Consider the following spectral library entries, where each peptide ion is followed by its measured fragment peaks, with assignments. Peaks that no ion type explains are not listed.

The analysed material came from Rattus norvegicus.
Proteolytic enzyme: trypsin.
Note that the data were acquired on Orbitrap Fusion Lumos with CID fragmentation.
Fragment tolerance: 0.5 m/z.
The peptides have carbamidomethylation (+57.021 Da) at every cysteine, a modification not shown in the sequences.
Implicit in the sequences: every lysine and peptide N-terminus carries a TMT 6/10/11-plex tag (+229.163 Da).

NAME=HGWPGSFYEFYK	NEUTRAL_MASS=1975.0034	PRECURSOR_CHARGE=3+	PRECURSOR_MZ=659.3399
#m/z|Abundance|annotation
376.3|471|y1+
490.8|199|b7-H2O++
499.9|94|b7++
539.3|558|y2+
540.3|174|y2+ isotope
581.4|394|b8++
610.3|228|b3+
611.2|102|b3+ isotope
645.8|797|b9++
684.1|278|y9++
686.4|411|y3+
687.4|112|y3+ isotope
719.6|999|b10++
801.1|479|b11++
815.5|273|y4+
816.4|82|y4+ isotope
978.5|100|y5+
998.5|79|b7+
1161.6|74|b8+
Assignment confidence: very high, 99%

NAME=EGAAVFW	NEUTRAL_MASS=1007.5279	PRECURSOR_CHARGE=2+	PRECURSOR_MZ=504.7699
#m/z|Abundance|annotation
188.1|173|y1-NH3+
205.1|264|y1+
352.1|639|y2+
353.1|17|y2+ isotope
451.3|39|y3+
469.1|69|b3-H2O+
487.1|184|b3+
495.8|288|prec-H2O++
558.2|47|b4+
657.3|898|b5+
804.4|999|b6+
805.3|45|b6+ isotope
Assignment confidence: high, 95%

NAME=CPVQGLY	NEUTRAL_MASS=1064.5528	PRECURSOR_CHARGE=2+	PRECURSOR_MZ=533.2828
#m/z|Abundance|annotation
182.2|141|y1+
352.1|140|y3+
480.2|183|y4+
524.3|636|prec-H2O++
586.4|261|b3+
714.3|345|b4+
771.4|999|b5+
884.5|418|b6+
Assignment confidence: very high, 99%